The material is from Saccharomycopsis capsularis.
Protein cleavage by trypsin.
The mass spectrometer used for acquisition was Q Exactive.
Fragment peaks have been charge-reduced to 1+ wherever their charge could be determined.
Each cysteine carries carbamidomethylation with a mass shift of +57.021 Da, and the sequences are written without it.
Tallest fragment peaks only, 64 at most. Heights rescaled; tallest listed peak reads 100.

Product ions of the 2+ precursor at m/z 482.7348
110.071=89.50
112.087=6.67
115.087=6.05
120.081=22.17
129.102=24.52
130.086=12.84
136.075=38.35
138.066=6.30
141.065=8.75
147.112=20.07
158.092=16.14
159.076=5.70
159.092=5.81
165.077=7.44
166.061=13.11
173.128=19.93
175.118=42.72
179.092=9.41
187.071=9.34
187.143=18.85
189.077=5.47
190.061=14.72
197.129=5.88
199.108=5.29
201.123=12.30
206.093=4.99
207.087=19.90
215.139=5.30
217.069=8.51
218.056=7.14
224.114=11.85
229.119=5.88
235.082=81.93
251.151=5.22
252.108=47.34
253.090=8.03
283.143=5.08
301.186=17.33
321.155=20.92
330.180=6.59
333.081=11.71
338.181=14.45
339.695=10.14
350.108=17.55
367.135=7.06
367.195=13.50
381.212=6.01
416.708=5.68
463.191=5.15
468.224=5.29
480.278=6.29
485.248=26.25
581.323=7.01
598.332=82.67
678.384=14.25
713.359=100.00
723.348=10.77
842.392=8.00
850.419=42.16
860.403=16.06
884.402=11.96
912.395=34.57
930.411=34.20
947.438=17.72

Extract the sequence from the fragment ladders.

A neutral mass of 963.455 Da follows from the precursor at m/z 482.7348 with charge 2+.

Starting from water plus a proton (19.018), the y series reads from the C-terminus:
y1 175.118: +156.100 = R
y2 338.181: +163.063 = Y
y3 485.248: +147.067 = F
y4 598.332: +113.084 = L/I
y5 713.359: +115.027 = D
y6 850.419: +137.060 = H
Beyond the last y ion, up to the whole peptide (MH+): 114.04 = N

b ladder (N-terminus first), start = proton (1.007):
b2 252.108: +251.101 = a gap (could be H + N, in either order)
b3 367.135: +115.027 = D

Peptide matched to the spectrum: NHDLFYR, computed mass 963.456 Da. Telling L from I takes more than these masses.

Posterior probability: 99%
Annotated peaks: imm. H = 110.071, imm. R-17 = 112.087, imm. F = 120.081, imm. Y = 136.075, y1-17 = 158.092, y1 = 175.118, DL-28 internal = 201.123, a2 = 224.114, DL internal = 229.119, b2-17 = 235.082, b2 = 252.108, HD internal = 253.090, y2-17 = 321.155, y2 = 338.181, b3-17 = 350.108, b3 = 367.135, y6-18^2 = 416.708, b4-17 = 463.191, y3-17 = 468.224, y3 = 485.248, y4 = 598.332, y5 = 713.359, y6 = 850.419